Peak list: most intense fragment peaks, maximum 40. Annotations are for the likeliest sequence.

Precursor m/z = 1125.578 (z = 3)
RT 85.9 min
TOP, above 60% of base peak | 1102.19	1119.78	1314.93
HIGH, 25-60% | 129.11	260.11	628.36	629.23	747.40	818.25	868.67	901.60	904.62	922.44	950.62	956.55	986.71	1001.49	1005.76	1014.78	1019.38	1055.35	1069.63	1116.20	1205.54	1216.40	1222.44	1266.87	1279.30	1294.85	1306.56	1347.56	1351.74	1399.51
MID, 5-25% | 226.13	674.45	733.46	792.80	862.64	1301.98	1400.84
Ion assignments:
  260.11 y2 +LK
  674.45 y6
  1347.56 y13
  986.71 y18++
  1222.44 y23++
  1279.30 y24++ +I
  1314.93 y25++ +A
  1069.63 y31+++
  1102.19 y32+++ +P
  226.13 b3 +APG
  747.40 b8
  818.25 b9 +A
  950.62 b19++
  1014.78 b20++ +Q
  1301.98 b26++
  129.11 y1-H2O
  1119.78 prec-H2O+++
Interpretation: APGFGFGIAISGGRDN(deam)PHFQSGETSIVISDVLK
Confidence: low, 55%
Runners-up: APGFGFGIAISGGRDNPHFQ(deam)SGETSIVISDVLK [very low, 15%]
Localization is not certain.
Measured neutral mass: 3373.712 Da

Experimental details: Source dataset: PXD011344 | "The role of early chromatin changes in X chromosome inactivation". Biological source: Mus musculus. The sample: strain: TX1072 female embryonic stem cell line or derived clone; material: embryonic stem cell nuclear extract; extract: anti-FLAG immunoprecipitation, on-bead digest. Proteins were digested with trypsin. Fragmentation: HCD; instrument: Orbitrap Fusion. MS2 resolution: low (0.5 m/z tolerance).